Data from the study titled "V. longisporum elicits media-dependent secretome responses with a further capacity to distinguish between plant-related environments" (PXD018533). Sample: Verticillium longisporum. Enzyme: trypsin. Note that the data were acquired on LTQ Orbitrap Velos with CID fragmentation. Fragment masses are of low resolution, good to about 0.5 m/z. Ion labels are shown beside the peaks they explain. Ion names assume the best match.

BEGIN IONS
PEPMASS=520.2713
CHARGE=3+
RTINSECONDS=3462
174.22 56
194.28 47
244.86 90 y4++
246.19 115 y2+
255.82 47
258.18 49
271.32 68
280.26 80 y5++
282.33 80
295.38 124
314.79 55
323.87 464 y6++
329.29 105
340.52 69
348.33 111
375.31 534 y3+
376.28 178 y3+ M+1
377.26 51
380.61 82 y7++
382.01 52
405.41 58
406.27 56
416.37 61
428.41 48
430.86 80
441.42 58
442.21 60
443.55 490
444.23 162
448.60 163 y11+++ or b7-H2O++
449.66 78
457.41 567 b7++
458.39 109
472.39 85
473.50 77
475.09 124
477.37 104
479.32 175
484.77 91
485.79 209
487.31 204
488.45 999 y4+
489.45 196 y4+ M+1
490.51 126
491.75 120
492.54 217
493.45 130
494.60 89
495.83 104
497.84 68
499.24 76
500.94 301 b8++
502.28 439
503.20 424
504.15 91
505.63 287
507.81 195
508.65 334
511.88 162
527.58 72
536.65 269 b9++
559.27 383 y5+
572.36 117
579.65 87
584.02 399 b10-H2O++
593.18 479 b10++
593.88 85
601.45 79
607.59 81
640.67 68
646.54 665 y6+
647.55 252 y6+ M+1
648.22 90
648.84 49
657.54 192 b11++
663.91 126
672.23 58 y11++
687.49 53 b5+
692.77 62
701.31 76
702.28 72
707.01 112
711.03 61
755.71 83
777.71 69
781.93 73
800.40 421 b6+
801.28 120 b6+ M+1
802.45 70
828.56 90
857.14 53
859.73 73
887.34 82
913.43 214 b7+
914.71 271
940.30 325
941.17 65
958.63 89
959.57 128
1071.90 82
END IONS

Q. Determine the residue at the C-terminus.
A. Arginine, R.

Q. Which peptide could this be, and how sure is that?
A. TDHWFLISALEAR (very high, 99%)

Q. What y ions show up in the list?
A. y2, y3, y4, y5, y6, y7 and y11.

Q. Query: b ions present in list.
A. b5, b6, b7, b8, b9, b10 and b11.